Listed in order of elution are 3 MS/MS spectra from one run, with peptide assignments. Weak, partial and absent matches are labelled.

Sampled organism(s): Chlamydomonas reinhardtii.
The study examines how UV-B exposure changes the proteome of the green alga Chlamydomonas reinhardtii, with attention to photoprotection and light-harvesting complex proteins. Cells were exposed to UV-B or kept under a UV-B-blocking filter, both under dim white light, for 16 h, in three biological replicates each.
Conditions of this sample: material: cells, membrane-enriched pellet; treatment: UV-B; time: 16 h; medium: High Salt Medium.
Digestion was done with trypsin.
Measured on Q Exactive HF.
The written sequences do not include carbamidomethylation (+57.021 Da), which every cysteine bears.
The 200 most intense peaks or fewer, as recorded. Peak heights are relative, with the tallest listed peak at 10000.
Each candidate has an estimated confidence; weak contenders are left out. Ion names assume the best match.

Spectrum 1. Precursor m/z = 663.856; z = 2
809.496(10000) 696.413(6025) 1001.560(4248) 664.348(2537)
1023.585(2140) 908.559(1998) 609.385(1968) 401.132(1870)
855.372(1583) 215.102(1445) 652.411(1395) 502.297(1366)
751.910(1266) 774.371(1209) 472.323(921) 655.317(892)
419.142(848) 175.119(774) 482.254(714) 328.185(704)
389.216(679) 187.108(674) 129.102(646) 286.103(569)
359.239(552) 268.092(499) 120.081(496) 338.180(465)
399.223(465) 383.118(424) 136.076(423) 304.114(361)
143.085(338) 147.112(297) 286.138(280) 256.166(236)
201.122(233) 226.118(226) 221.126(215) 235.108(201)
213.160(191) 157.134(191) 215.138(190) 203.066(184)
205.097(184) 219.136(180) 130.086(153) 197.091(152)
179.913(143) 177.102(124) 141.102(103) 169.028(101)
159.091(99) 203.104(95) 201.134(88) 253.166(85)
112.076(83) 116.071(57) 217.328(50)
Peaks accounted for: 175.12: y1 | 359.24: y3 | 472.32: y4 | 609.39: y5 | 696.41: y6 | 809.50: y7 | 908.56: y8 | 1023.59: y9 | 203.07: b2 | 304.11: b3 | 419.14: b4 | 855.37: b8 | 286.10: b3-H2O | 401.13: b4-H2O | 187.11: internal DV-CO | 201.12: internal LS | 213.16: internal VL | 215.10: internal DV | 328.19: internal DVL | 338.18: internal LSH
Peptide matches:
#1 (fo)-SSTDVLSHLAIR	highly likely

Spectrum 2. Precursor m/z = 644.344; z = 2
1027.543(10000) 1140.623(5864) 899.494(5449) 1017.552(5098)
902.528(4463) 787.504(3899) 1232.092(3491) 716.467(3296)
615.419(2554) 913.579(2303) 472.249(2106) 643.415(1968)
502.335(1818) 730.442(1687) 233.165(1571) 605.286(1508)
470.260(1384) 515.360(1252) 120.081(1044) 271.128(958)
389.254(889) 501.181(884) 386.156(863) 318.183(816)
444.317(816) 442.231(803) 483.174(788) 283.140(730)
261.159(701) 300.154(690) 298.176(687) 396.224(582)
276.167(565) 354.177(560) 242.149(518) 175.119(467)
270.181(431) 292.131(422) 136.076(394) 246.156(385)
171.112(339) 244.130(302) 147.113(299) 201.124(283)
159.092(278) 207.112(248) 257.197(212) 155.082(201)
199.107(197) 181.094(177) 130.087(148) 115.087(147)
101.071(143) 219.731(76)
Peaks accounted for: 175.12: y1 | 276.17: y2 | 389.25: y3 | 502.34: y4 | 615.42: y5 | 716.47: y6 | 787.50: y7 | 902.53: y8 | 1017.55: y9 | 271.13: b2 | 386.16: b3 | 501.18: b4 | 483.17: b4-H2O
Peptide matches:
#1 (fo)-ELDDATLLLTR	more likely than not

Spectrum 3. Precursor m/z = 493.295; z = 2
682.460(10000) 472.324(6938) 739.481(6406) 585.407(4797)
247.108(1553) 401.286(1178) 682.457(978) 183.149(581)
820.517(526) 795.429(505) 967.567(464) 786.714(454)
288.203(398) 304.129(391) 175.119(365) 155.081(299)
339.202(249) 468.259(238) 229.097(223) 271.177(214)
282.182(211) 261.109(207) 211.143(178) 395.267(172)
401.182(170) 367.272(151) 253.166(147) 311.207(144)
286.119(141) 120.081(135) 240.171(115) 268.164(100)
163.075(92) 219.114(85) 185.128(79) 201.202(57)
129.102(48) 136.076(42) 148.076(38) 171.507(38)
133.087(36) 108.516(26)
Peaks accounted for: 175.12: y1 | 288.20: y2 | 401.29: y3 | 472.32: y4 | 585.41: y5 | 682.46: y6 | 739.48: y7 | 247.11: b2 | 304.13: b3 | 401.18: b4 | 271.18: y2-NH3 | 229.10: b2-H2O | 286.12: b3-H2O | 148.08: a1 | 219.11: a2 | 155.08: internal GP | 183.15: internal PI-CO | 185.13: internal IA | 211.14: internal PI | 268.16: internal GPI | 282.18: internal PIA | 339.20: internal AGPI | 395.27: internal PIAI | 120.08: immonium F
Peptide matches:
#1 (fo)-FAGPIAILR	more likely than not